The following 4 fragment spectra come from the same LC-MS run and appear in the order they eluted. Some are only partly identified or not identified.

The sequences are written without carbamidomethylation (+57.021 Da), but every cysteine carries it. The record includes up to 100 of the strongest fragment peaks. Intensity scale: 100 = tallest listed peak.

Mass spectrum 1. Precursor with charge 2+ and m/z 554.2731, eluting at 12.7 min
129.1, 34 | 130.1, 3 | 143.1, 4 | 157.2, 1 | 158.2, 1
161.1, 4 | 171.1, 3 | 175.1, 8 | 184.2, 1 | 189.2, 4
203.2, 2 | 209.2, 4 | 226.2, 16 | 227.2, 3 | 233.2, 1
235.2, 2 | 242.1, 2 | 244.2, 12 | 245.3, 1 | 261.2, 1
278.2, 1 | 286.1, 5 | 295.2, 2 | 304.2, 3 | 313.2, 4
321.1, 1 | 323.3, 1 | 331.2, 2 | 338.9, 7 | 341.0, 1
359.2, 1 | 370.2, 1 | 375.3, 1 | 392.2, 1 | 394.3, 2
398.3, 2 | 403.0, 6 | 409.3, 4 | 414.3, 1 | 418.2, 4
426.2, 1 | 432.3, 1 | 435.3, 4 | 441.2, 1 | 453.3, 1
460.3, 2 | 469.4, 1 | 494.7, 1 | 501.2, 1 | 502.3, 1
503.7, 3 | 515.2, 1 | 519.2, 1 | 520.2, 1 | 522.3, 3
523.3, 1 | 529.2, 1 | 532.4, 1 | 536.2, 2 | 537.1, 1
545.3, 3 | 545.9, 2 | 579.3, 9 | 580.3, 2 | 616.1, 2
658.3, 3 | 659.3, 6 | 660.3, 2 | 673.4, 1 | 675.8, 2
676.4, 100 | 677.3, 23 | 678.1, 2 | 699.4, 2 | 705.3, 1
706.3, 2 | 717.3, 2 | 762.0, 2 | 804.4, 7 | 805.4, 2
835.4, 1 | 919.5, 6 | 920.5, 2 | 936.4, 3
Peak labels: y1 +R (175.1); y3 +PY (435.3); y4 +S (522.3); y5 +G (579.3); y6 +P (676.4); y6++ (338.9); y7 +K (804.4); y7++ (403.0); y8 +D (919.5); y9++ +S (503.7); b2 +TS (189.2); b3 +D (304.2); y3-NH3 (418.2); y6-H2O (658.3); y6-NH3 (659.3); b2-H2O (171.1); b3-H2O (286.1); a2 (161.1); prec-H2O++ (545.3); y4 isotope (523.3); y5 isotope (580.3); y6-NH3 isotope (660.3); y6 isotope (677.3); y7 isotope (805.4); y8 isotope (920.5)
Sequence: TSDKPGSPYR
Reliability: 0.99
Mass error: -3.6 ppm | Explained intensity: 59% | Protein's organism: Homo sapiens | Order taken from the database: P8-Y9

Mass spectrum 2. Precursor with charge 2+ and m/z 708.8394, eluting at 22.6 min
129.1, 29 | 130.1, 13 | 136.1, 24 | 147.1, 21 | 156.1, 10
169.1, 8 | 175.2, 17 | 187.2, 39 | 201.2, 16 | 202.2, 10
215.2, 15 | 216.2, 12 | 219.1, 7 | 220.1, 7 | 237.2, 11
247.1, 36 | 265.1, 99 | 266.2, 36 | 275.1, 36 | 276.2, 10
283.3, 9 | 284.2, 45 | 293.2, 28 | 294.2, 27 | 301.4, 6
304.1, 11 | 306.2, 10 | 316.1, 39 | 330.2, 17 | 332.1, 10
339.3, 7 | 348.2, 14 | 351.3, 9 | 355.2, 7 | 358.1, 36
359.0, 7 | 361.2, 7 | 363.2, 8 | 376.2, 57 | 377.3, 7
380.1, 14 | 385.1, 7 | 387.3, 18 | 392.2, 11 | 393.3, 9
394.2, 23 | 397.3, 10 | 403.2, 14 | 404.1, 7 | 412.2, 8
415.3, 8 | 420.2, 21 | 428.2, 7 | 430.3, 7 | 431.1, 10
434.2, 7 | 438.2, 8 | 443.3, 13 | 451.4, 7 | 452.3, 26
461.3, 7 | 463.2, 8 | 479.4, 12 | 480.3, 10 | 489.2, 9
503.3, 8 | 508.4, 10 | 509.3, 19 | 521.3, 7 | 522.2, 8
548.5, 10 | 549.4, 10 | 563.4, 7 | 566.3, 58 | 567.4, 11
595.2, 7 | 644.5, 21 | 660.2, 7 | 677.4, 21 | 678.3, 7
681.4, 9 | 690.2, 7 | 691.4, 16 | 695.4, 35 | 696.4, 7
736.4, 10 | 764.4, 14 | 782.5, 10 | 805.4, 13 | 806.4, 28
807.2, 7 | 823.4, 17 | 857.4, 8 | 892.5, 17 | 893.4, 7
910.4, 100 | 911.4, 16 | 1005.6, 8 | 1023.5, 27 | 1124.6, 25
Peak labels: y1 +K (147.1); y2 +H (284.2); y3 +A (355.2); y4 +P (452.3); y5 +G (509.3); y6 +G (566.3); y7 +E (695.4); y7++ (348.2); y8 +Q (823.4); y8++ (412.2); y9 +S (910.4); y10 +L (1023.5); y11 +T (1124.6); y12++ +Y (644.5); b2 +EY (293.2); b3 +T (394.2); y1-H2O (129.1); y4-H2O (434.2); y7-H2O (677.4); y8-H2O (805.4); y8-NH3 (806.4); y9-H2O (892.5); y10-H2O (1005.6); b2-H2O (275.1); b3-H2O (376.2); b4-H2O (489.2); a2 (265.1); imm. Y (136.1); b3-H2O isotope (377.3); y6 isotope (567.4); y7 isotope (696.4); y8-NH3 isotope (807.2); y9 isotope (911.4)
Sequence: EYTLSQEGGPAHK
Reliability: 0.99
Mass error: -2.7 ppm | Explained intensity: 51% | Protein's organism: Homo sapiens | Order taken from the database: none

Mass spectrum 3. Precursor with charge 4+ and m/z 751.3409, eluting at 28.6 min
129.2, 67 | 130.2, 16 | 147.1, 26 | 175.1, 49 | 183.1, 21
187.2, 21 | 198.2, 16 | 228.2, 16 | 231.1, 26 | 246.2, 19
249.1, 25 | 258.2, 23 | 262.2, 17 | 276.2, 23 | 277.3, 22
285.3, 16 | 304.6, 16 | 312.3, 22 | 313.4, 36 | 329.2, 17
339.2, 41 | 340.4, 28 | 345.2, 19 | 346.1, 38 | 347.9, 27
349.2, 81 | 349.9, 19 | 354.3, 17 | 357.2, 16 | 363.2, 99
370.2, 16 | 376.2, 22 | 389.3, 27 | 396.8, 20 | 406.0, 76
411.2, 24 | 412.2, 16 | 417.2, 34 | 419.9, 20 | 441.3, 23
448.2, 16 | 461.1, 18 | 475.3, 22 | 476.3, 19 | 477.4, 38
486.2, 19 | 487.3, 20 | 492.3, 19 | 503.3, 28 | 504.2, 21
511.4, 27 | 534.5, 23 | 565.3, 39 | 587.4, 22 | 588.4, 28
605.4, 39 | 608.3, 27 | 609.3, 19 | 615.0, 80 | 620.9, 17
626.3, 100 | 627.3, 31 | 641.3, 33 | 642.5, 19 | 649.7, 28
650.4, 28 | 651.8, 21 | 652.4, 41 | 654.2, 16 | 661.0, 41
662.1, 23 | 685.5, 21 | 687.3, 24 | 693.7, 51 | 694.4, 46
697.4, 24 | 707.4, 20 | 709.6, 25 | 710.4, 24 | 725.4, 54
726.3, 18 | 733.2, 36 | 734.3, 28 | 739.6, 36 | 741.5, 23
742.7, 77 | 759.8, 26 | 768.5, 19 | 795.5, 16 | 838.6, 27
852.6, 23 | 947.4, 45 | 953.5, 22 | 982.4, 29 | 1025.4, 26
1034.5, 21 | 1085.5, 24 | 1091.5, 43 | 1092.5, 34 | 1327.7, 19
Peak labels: y1 +K (147.1); y2 +D (262.2); y3 +N (376.2); y5 +HQ (641.3); y19++ (1025.4); b2 +RK (285.3); b4 +PE (511.4); b5 +D (626.3); b6 +V (725.4); b6++ (363.2); b7 +L (838.6); b7++ (419.9); b8 +D (953.5); b8++ (477.4); b12++ (685.5); y4-H2O (486.2); y9-H3PO4 (982.4); y15-H3PO4++ (768.5); b5-H2O (608.3); b6-H2O (707.4); a3 (354.3); a1 or y1-H2O (129.2); b5 isotope (627.3); b6 isotope (726.3)
Sequence: RKPEDVLDDDDAGSAPLKSS(ph)GQHQNDK
Reliability: 0.60
Alternatives: RKPEDVLDDDDAGSAPLKS(ph)SGQHQNDK (prob. 0.20); RKPEDVLDDDDAGS(ph)APLKSSGQHQNDK (prob. 0.10)
Protein's organism: Homo sapiens

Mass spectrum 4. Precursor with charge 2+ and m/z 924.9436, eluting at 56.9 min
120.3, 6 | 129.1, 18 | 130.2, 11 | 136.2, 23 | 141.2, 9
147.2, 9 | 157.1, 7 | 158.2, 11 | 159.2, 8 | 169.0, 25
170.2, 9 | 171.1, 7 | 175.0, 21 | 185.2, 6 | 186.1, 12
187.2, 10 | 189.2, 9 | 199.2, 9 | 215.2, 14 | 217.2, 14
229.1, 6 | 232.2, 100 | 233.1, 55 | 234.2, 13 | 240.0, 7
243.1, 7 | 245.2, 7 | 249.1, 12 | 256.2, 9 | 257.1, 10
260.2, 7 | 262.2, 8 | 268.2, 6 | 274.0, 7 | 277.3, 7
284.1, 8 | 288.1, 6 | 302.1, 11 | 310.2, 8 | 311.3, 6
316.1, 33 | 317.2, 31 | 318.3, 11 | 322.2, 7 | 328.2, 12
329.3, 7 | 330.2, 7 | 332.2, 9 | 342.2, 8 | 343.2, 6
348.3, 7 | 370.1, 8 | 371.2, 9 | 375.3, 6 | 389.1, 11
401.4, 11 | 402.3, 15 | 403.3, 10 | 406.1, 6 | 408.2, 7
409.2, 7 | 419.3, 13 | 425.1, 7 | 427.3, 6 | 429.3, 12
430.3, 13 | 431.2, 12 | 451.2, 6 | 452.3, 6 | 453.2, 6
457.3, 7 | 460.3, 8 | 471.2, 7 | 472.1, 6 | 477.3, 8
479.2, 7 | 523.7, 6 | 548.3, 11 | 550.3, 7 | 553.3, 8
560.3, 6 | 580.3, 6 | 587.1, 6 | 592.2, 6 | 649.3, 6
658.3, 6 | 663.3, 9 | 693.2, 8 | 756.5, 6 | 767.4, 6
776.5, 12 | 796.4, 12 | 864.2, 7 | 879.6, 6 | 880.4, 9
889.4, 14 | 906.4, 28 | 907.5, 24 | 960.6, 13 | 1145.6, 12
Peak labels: y1 +K (147.2); y3 +GK (332.2); y4 +S (419.3); y5 +E (548.3); y6 +D (663.3); y7 +L (776.5); y9 +AI (960.6); y11 +NA (1145.6); b2 +SE (217.2); b9 (889.4); y1-H2O (129.1); b2-H2O (199.2); a2 (189.2)
Sequence: SESGEDVNAAILDESGKK
Reliability: 0.90
Mass error: -1.2 ppm | Explained intensity: 14% | Protein's organism: Homo sapiens | Order taken from the database: S1-E2, S3-V7, N8-A9, A10-I11, G16-K17

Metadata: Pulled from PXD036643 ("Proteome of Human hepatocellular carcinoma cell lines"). The analysed material came from Homo sapiens. The sample: run type: fraction series; strain: HCCLM3; material: cultured cells; health: hepatocellular carcinoma; medium: DMEM with 10% fetal bovine serum; extract: whole-cell lysate tryptic peptides, high-pH reversed-phase fractionated; fraction: 1. Peptides were produced with trypsin as the protease. The instrument in this experiment was Q Exactive HF; ions were fragmented by HCD. Fragment m/z values are accurate only to about 0.5.